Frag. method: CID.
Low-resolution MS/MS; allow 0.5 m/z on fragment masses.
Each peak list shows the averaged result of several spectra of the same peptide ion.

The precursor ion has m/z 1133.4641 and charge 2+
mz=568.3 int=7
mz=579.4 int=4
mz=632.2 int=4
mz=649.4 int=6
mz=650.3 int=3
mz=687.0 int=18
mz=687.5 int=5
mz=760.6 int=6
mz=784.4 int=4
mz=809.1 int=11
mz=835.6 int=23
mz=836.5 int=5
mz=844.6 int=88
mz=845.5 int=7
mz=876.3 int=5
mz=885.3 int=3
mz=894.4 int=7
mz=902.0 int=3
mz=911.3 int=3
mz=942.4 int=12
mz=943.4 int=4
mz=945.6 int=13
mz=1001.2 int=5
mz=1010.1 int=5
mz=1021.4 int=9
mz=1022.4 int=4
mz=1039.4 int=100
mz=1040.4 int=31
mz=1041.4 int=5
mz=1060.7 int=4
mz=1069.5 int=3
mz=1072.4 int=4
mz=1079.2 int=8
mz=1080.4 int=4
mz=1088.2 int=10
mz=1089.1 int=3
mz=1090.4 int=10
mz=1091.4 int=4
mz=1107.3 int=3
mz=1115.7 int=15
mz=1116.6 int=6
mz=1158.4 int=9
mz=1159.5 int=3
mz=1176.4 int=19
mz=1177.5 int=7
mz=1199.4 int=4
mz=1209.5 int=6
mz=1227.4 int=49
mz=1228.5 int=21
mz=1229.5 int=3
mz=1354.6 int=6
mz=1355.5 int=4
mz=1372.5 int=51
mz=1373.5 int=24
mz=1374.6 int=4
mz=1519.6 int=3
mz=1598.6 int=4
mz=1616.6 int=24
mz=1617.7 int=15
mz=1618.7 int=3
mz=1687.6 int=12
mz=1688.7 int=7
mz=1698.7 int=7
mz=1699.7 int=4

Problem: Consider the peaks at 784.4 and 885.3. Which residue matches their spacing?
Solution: The match is threonine (T): gap 100.9, residue mass 101.0.

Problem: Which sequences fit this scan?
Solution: SC(+57.02)ESDAPFPVHPGTSEC(+57.02)C(+57.02)TK
P(correct): 0.99

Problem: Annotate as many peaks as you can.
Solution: 568.3 is y4; 632.2 is b6-H2O; 687.0 is y12++; 784.4 is y6; 809.1 is y14++; 835.6 is y15-H2O++; 844.6 is y15++; 876.3 is b8-H2O; 885.3 is y7; 894.4 is b8; 902.0 is y16++; 942.4 is y8; 943.4 is y8 M+1; 945.6 is y17++; 1021.4 is y9-H2O; 1039.4 is y9; 1040.4 is y9 M+1; 1072.4 is b10-H2O; 1090.4 is b10; 1091.4 is b10 M+1; 1158.4 is y10-H2O; 1176.4 is y10; 1177.5 is y10 M+1; 1209.5 is b11-H2O; 1227.4 is b11; 1228.5 is b11 M+1; 1354.6 is y12-H2O; 1372.5 is y12; 1373.5 is y12 M+1; 1519.6 is y13; 1598.6 is y14-H2O; 1616.6 is y14; 1617.7 is y14 M+1; 1687.6 is y15; 1688.7 is y15 M+1; 1698.7 is b16; 1699.7 is b16 M+1